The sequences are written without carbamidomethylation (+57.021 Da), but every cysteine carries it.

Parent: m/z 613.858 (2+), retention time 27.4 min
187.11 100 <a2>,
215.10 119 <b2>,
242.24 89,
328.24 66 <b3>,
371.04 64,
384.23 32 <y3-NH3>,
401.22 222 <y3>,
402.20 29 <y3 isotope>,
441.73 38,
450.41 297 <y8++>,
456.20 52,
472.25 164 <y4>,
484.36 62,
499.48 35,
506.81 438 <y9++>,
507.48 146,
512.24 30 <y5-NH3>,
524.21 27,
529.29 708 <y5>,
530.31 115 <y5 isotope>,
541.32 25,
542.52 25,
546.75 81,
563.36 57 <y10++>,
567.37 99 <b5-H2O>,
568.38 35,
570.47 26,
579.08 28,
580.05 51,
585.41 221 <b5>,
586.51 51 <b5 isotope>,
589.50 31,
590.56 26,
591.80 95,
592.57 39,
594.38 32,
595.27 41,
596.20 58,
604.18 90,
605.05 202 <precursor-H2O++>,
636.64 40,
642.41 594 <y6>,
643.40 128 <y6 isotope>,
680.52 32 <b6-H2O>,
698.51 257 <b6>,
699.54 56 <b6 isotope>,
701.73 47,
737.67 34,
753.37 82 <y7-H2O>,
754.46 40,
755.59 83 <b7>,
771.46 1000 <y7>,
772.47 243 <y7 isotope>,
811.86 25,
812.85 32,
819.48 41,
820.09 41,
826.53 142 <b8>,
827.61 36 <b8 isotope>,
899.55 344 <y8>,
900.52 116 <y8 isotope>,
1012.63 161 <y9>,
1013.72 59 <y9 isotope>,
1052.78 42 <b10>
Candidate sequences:
- TLLKELGAPER 99%
Calculated monoisotopic mass: 1225.7030 Da
Share of listed intensity explained: 81%
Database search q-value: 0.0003
Neutral mass: 1225.701 Da
Order not fixed by the main ion series: P9-E10

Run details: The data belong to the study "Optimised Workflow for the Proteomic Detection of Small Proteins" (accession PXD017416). The analysed material came from Bacillus subtilis subsp. subtilis str. 168. Conditions of this sample: strain: 168 trp+; material: cells (intracellular proteins); extract: Arg-C digest; method: LTQ Orbitrap Elite, CID. Fragmentation | CID. Fragment masses are of low resolution, good to about 0.5 m/z.